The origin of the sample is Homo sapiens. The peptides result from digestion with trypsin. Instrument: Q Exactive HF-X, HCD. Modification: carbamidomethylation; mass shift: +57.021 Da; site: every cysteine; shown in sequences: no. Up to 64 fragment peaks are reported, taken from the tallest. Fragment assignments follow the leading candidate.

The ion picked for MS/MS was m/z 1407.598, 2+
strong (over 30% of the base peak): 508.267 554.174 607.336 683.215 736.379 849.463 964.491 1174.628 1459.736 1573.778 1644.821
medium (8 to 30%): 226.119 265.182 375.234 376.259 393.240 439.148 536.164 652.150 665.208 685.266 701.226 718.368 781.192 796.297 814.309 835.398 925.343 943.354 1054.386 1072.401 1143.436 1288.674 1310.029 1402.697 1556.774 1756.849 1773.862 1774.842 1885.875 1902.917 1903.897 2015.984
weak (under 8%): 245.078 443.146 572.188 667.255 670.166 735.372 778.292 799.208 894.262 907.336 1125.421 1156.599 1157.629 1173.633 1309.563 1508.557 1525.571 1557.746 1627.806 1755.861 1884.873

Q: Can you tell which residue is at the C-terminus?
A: Lysine, symbol K.

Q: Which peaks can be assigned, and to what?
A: 265.182 [y2 +NK[Label:2H(4)]], 393.240 [y3 +Q], 508.267 [y4 +D], 607.336 [y5 +V], 736.379 [y6 +E], 849.463 [y7 +I], 964.491 [y8 +D], 1174.628 [y10 +PI], 1288.674 [y11 +N], 1459.736 [y13 +GN], 1573.778 [y14 +N], 1644.821 [y15 +A], 1773.862 [y16 +E], 1902.917 [y17 +E], 2015.984 [y18 +L], 670.166 [b5], 799.208 [b6 +E], 718.368 [y6-H2O], 1755.861 [y16-H2O], 1756.849 [y16-NH3], 1885.875 [y17-NH3], 572.188 [b5-H3PO4], 652.150 [b5-H2O], 701.226 [b6-H3PO4], 781.192 [b6-H2O], 814.309 [b7-H3PO4], 943.354 [b8-H3PO4], 1072.401 [b9-H3PO4], 1143.436 [b10-H3PO4], 245.078 [int. ED]

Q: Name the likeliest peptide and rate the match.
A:
1) EES[Phospho]EDELEEANGNNPIDIEVDQNK[Label:2H(4)]	99%

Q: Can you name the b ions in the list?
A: b5 and b6.